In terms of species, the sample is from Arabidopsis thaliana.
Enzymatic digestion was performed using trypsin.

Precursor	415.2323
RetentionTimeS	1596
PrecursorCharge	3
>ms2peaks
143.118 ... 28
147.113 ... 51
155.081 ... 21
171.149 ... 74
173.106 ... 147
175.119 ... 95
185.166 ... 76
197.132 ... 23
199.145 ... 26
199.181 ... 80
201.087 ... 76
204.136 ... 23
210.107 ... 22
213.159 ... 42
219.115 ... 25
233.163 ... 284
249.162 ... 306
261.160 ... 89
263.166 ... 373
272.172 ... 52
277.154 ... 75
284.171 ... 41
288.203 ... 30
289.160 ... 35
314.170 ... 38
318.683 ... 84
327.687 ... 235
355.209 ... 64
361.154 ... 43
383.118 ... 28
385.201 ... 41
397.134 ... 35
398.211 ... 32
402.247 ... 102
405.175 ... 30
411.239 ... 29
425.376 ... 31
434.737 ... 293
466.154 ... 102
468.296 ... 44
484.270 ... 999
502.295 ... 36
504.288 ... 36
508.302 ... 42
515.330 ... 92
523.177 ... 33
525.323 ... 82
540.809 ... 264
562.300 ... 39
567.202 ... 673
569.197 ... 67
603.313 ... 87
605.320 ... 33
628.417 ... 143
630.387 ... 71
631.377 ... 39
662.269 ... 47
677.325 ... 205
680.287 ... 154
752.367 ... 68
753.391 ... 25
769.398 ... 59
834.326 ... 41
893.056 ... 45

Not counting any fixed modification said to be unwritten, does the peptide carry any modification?
No, none to report.

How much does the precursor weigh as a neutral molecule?
In daltons, 1242.675, from (m/z − 1.00728) × 3.

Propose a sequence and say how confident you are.
YLVVDEPRPR
Confidence in the match: 0.99
Next best: -

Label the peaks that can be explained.
484.270 (y(8)^2); 263.166 (y(4)^2); 249.162 (a(2)); 434.737 (y(7)^2); 540.809 (y(9)^2); 327.687 (y(5)^2); 175.119 (y(1)); 318.683 (y(5)-H2O^2); 525.323 (y(4)); 185.166 (internal-LV-CO); 277.154 (b(2)); 171.149 (internal-VV-CO); 752.367 (y(6)-NH3); 769.398 (y(6)); 272.172 (y(2)); 508.302 (y(4)-NH3); 213.159 (internal-LV); 385.201 (y(6)^2); 314.170 (internal-VVD); 199.145 (internal-VV)

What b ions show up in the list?
b2.

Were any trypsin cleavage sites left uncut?
No missed sites.

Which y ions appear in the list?
y1, y2, y4, y5, y6, y7, y8 and y9.

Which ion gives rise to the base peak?
The ion at m/z 484.270 is y(8)^2, corresponding to the last 8 residues (VVDEPRPR), charge 2+.